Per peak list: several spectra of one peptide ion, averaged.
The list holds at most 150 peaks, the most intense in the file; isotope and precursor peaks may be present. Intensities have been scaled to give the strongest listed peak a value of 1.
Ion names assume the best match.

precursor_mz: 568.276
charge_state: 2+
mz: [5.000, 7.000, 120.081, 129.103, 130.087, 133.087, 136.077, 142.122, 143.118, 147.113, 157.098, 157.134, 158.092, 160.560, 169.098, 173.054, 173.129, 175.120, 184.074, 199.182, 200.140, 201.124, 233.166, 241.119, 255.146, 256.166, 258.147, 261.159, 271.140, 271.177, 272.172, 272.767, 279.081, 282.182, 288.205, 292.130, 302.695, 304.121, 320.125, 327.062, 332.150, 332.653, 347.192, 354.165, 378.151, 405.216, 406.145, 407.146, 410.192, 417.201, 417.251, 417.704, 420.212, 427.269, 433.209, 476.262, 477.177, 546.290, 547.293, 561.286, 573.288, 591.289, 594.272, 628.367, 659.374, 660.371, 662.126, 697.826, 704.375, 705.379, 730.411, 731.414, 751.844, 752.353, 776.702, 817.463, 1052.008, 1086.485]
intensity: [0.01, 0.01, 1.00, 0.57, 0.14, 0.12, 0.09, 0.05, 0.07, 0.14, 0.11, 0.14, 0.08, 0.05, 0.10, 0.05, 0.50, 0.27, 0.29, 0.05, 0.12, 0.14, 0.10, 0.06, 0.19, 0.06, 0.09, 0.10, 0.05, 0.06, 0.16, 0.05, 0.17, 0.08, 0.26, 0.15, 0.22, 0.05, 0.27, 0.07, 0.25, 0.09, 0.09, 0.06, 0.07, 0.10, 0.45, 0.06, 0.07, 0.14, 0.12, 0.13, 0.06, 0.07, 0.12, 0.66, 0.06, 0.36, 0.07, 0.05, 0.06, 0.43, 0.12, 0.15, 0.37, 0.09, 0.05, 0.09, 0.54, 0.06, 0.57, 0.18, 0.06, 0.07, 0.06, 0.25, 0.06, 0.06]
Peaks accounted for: y1 +R = 175.120, y2 +L = 288.205, y3 +E = 417.251, y4 +E = 546.290, y5 +L = 659.374, y6 +A = 730.411, b3 +C[+39.9949]YV = 406.145, b4 +A = 477.177, y1-NH3 = 158.092, y2-NH3 = 271.177, a2 = 279.081, a3 = 378.151, imm. Y = 136.077, b3 13C = 407.146, y4 13C = 547.293, y5 13C = 660.371, y6 13C = 731.414
Likeliest peptide: C[+39.9949]YVALEELR
Confidence: very strong
Modified residues: cyclised carbamidomethylation on C1
Calculated monoisotopic mass: 1134.5379 Da
Matched intensity: 26%
Order taken from the database: C1-V3

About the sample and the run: Derived from Escherichia coli. The method of fragmentation was HCD.